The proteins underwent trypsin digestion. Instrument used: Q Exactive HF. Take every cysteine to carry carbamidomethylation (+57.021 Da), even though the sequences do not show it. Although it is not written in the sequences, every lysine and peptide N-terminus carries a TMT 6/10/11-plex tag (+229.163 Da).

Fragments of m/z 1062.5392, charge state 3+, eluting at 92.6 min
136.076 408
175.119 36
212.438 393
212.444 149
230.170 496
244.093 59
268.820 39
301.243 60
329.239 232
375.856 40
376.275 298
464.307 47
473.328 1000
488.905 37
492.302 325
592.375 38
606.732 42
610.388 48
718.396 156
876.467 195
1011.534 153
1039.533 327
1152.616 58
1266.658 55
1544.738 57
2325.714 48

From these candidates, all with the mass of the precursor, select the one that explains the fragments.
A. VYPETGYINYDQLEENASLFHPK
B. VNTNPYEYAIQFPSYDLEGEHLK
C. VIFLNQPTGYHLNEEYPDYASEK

A - VYPETGYINYDQLEENASLFHPK.

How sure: 90%
Labelled peaks:
473.33,y2
230.17,cleaved tag
136.08,immonium Y
1039.53,b7
492.30,b2
376.28,y1
329.24,b1
876.47,b6
718.40,b4
1011.53,a7
301.24,a1
244.09,int(DQ)
1152.62,b8
1544.74,b11
1266.66,b9
610.39,y3
464.31,a2
592.38,y3-18